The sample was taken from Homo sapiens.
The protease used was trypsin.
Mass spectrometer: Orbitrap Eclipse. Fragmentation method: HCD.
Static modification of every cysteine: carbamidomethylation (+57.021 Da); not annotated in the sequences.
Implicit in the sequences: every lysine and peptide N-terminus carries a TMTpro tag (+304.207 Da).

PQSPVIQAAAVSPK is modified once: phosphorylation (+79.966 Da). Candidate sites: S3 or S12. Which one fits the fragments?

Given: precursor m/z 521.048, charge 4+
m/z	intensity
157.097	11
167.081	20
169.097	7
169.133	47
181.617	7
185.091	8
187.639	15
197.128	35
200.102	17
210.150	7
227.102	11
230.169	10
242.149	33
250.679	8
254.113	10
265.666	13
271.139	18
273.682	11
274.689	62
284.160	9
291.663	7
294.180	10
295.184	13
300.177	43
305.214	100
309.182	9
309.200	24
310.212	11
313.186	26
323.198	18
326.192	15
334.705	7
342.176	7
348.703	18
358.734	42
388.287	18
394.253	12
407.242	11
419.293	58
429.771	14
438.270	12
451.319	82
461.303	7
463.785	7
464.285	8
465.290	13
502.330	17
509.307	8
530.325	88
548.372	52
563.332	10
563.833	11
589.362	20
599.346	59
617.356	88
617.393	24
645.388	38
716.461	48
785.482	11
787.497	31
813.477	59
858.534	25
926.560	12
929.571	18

Fits S12, not S3: b3 at 617.356, b5 at 813.477 and b6 at 926.560. The location is S12: PQSPVIQAAAVS(ph)PK.

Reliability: 99%
Assignments: internal SP-CO (157.10); internal SP-H2O (167.08); internal PV-CO (169.13); internal SP (185.09); internal PV (197.13); internal QA (200.10); internal IQ (242.15); internal QAA (271.14); y2²⁺ (274.69); internal SPV (284.16); tag ion (305.21); y3-H3PO4²⁺ (309.20); internal PVI (310.21); internal IQA (313.19); internal QAAA (342.18); y4-H3PO4²⁺ (358.73); y5-H3PO4²⁺ (394.25); y6-H3PO4²⁺ (429.77); internal PVIQ (438.27); y1 (451.32); y7-H3PO4²⁺ (465.29); a2 (502.33); internal PVIQA (509.31); b2 (530.33); y2 (548.37); a3 (589.36); b3-H2O (599.35); b3 (617.36); y3-H3PO4 (617.39); y4-H3PO4 (716.46); a5 (785.48); y5-H3PO4 (787.50); b5 (813.48); y6-H3PO4 (858.53); b6 (926.56); y7-H3PO4 (929.57)